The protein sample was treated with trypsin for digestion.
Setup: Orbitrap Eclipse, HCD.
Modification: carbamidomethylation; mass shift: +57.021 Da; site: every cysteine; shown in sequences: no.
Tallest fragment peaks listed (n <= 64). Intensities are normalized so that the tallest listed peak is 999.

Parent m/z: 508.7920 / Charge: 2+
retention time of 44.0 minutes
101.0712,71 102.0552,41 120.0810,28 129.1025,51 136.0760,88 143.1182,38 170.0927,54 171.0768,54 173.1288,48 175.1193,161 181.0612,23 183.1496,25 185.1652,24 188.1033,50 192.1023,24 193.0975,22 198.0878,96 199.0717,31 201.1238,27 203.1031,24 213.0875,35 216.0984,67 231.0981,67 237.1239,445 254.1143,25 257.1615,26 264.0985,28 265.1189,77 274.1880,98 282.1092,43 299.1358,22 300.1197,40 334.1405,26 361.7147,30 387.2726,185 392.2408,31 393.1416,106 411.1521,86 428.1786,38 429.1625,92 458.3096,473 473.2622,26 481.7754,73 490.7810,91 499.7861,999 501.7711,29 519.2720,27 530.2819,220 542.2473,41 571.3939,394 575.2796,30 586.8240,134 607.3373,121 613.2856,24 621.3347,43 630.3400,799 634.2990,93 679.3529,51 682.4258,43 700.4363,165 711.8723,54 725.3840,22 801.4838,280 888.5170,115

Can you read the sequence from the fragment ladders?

Charge 2+ and m/z 508.7920 put the neutral mass of the precursor at 1015.569 Da.

y ions: C-terminus first, starting mass water plus a proton (19.018):
y1 175.1193: +156.1015 = R
y2 274.1880: +99.0687 = V
y3 387.2726: +113.0846 = L/I
y4 458.3096: +71.0370 = A
y5 571.3939: +113.0843 = L/I
y6 700.4363: +129.0424 = E
y7 801.4838: +101.0475 = T
y8 888.5170: +87.0332 = S
Whole peptide (MH+) minus the last y ion: 128.06 = Q

The match is the peptide QSTELALVR. Its calculated mass is 1015.566 Da. The ladders do not distinguish L from I.

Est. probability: 0.99
Identified fragments: a(1) = 101.0712; imm. E = 102.0552; y(1) = 175.1193; a(2) = 188.1033; b(2)-H2O = 198.0878; b(2)-NH3 = 199.0717; int. TE-CO = 203.1031; int. TE-H2O = 213.0875; b(2) = 216.0984; int. TE = 231.0981; y(2)-NH3 = 257.1615; y(2) = 274.1880; b(3)-H2O = 299.1358; b(3)-NH3 = 300.1197; y(3) = 387.2726; y(7)-H2O++ = 392.2408; b(4)-H2O = 428.1786; b(4)-NH3 = 429.1625; y(4) = 458.3096; parent-H2O++ = 499.7861; b(5)-NH3 = 542.2473; y(5) = 571.3939; b(6)-NH3 = 613.2856; y(6)-H2O = 682.4258; y(6) = 700.4363; b(7)-H2O = 725.3840; y(7) = 801.4838; y(8) = 888.5170